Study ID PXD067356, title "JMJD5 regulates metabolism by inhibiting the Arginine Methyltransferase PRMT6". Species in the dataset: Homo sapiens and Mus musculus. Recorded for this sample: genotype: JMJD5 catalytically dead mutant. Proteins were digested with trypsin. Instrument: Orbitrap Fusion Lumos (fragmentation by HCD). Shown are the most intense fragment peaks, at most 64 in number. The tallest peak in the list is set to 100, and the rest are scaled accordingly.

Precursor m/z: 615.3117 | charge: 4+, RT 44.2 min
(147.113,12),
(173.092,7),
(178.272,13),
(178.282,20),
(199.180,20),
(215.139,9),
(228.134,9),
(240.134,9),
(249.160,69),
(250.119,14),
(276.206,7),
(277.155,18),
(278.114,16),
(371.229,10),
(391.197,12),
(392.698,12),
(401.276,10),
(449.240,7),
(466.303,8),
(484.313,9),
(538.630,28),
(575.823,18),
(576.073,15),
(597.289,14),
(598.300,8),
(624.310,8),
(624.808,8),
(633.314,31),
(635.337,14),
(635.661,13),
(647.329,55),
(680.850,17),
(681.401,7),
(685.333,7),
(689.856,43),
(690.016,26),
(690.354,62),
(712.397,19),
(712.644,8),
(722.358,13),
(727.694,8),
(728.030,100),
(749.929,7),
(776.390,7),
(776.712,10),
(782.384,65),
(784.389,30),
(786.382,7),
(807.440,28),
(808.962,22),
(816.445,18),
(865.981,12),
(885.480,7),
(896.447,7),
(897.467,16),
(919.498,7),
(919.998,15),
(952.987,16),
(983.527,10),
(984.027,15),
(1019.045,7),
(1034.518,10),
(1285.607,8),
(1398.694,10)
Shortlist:
#1 IYNYLNRIGC[+57.0215]FFLHPRC[+57.0215]SK	firm
PTMs: carbamidomethylation on C10 and carbamidomethylation on C17
Formula: C112H168N32O27S2
Precursor neutral mass: 2457.218 Da
Ions assigned: y17^3+ at 728.030 | a2 at 249.160 | y18^3+ at 782.384 | y16^3+ M+1 at 690.354 | y5 at 647.329 | y6 at 784.389 | y16^3+ at 690.016 | b2 at 277.155 | internal-YN at 278.114 | y15^2+ at 952.987 | y7 at 897.467 | internal-YN-CO at 250.119 | y15^3+ at 635.661 | y1 at 147.113 | b3 at 391.197 | y6^2+ at 392.698 | y16^2+ at 1034.518 | internal-LN at 228.134 | y7^2+ at 449.240 | y14^2+ at 896.447